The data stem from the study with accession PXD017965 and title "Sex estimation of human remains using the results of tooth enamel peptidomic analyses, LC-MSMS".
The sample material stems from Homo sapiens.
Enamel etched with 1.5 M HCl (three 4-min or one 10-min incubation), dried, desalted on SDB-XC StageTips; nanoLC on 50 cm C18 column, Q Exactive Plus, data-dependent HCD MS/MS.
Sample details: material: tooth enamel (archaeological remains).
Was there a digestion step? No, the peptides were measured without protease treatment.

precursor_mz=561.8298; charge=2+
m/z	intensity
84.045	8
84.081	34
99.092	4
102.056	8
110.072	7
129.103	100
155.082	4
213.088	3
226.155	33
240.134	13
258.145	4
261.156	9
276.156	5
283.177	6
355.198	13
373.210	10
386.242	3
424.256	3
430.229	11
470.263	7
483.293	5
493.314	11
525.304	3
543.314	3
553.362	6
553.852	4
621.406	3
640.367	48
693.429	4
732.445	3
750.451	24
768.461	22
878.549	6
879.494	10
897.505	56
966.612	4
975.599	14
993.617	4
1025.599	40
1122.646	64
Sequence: PKEKPLGPKE
Certainty: 99%
Runners-up: none in contention
Modifications: none
Formula: C51H87N13O15
Calculated monoisotopic mass: 1121.6445 Da
Error: +0.5 ppm
Explained intensity: 73%
Backbone bonds with an ion: 9 of 9
Protein match: Enamelin (ENAM, Q9NRM1)
Peak assignments:
84.045	8	imm(E-H2O)
84.081	34	imm(K-NH3)
99.092	4	?
102.056	8	imm(E)
110.072	7	?
129.103	100	?
155.082	4	int(GP)
213.088	3	?
226.155	33	b2
240.134	13	?
258.145	4	y2-H2O
261.156	9	?
276.156	5	y2
283.177	6	int(GPK)
355.198	13	b3
373.210	10	y3
386.242	3	int(KEK)
424.256	3	b8^2+
430.229	11	y4
470.263	7	?
483.293	5	b4
493.314	11	int(PLGPK)
525.304	3	y5-H2O
543.314	3	y5
553.362	6	?
553.852	4	?
621.406	3	?
640.367	48	y6
693.429	4	b6
732.445	3	b7-H2O
750.451	24	b7
768.461	22	y7
878.549	6	?
879.494	10	y8-H2O
897.505	56	y8
966.612	4	?
975.599	14	b9
993.617	4	?
1025.599	40	y9
1122.646	64	prec